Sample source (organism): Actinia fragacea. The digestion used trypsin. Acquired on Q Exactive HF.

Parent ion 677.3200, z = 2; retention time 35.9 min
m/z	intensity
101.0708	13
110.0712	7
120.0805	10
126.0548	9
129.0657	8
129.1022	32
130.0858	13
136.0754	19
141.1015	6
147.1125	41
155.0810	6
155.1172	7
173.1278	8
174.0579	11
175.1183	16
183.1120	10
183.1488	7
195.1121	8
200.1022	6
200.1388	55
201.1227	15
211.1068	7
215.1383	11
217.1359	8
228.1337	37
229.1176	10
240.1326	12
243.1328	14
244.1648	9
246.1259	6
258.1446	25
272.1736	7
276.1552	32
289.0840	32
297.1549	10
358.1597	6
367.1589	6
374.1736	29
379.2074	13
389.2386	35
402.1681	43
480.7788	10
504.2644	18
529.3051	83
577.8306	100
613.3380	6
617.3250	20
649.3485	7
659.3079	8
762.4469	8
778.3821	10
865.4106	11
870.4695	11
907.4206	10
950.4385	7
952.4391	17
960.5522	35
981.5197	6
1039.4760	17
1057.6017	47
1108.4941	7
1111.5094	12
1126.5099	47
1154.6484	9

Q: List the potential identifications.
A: NLSSSSGLNDGFR (prob. 0.90)

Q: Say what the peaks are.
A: [(120.0805, "imm. F"), (175.1183, "y1+"), (200.1388, "a2+"), (211.1068, "b2-NH3+"), (228.1337, "b2+"), (240.1326, "int(SGL-H2O)"), (258.1446, "int(SGL)"), (297.1549, "b3-H2O+"), (379.2074, "y3+"), (778.3821, "y7+"), (865.4106, "y8+"), (952.4391, "y9+"), (1039.4760, "y10+"), (1108.4941, "y11-H2O+"), (1126.5099, "y11+")]

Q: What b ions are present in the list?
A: b2.